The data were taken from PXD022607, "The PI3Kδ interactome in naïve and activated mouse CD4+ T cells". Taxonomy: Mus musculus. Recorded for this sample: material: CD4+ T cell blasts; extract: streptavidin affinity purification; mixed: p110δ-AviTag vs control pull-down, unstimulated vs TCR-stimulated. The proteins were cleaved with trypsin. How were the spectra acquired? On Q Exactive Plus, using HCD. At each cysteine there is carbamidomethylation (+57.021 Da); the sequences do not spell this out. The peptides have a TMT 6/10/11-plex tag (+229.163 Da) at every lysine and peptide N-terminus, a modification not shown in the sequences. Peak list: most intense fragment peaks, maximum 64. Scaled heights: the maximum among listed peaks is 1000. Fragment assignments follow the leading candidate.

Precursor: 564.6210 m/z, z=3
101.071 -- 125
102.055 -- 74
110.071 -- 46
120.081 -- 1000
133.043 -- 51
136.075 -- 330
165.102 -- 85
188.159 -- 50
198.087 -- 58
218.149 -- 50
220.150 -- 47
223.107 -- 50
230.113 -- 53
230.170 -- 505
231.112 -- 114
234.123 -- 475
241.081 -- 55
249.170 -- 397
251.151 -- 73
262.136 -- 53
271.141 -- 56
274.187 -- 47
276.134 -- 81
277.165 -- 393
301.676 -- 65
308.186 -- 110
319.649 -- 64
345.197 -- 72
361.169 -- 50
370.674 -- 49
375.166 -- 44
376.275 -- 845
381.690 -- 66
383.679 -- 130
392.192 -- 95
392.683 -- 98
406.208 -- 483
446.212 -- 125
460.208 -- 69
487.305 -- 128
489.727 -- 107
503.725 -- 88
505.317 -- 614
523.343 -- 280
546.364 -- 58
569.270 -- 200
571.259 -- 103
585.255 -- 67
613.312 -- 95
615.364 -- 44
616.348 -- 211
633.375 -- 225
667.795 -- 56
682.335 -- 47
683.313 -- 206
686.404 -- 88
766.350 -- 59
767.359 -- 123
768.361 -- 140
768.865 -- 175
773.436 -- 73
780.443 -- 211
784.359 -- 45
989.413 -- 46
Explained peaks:
ion	m/z
y(1)	376.275
y(2)	523.343
y(3)	686.404
y(4)	773.436
b(1)	345.197
b(2)++	251.151
b(5)++	460.208
b(6)++	503.725
b(7)++	585.255
b(3)-NH3	613.312
b(6)-NH3	989.413
immonium E	102.055
immonium F	120.081
immonium C(cam)	133.043
immonium Y	136.075
cleaved tag	230.170
Rank 1: DRECESYFK
Posterior probability: 0.99
Chemical formula: C68[13C]8H116N16[15N]2O23S | Monoisotopic mass: 1690.8391 Da | Precursor mass error: +1.3 ppm | Explained intensity: 37% | Bond coverage: 6 of 8 | From protein: Granzyme B(G,H) (Gzmb, P04187) | Residues: 170-178 | Observed mass: 1690.841 Da | Stretches of unproven order: E3-E5